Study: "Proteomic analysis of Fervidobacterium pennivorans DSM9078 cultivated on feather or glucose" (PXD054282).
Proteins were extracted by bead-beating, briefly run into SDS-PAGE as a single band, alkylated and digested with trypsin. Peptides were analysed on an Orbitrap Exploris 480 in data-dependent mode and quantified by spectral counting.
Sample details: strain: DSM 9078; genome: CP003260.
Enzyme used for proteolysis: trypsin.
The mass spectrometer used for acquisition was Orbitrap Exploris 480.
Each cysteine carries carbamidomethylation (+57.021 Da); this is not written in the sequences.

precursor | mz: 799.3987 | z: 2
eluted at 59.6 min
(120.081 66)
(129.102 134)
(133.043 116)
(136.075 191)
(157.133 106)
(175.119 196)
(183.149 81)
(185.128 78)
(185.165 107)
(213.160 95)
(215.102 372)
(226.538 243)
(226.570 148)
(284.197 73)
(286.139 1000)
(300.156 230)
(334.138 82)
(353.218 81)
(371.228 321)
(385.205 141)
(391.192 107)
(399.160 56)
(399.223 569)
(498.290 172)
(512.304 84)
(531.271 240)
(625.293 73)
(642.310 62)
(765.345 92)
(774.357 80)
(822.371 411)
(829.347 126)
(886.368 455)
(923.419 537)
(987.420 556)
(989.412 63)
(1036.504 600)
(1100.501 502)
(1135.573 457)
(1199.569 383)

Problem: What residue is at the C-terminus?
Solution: Arginine (R)

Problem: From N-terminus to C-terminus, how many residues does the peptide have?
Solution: A total of 15 residues.

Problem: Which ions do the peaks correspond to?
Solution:
* 136.08 = imm. Y
* 157.13 = internal AI-CO
* 175.12 = y1
* 185.13 = internal AI
* 185.17 = internal IV-CO
* 213.16 = internal IV
* 215.10 = b2
* 284.20 = internal AIV
* 286.14 = b3
* 300.16 = internal DAI
* 371.23 = a4
* 391.19 = y3
* 399.22 = b4
* 498.29 = b5
* 625.29 = y5
* 765.35 = y7-CH4SO
* 822.37 = y8-CH4SO
* 829.35 = y7
* 886.37 = y8
* 923.42 = y9-CH4SO
* 987.42 = y9
* 1036.50 = y10-CH4SO
* 1100.50 = y10
* 1135.57 = y11-CH4SO
* 1199.57 = y11

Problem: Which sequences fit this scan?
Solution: VDAIVLTGGM(+15.99)AYSER (0.99)

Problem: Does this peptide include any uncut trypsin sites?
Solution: No missed cleavages.

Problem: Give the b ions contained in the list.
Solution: b2, b3, b4 and b5.

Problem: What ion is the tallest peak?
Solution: m/z 286.139 is labelled b3, which refers to the first 3 residues (VDA), charge 1+.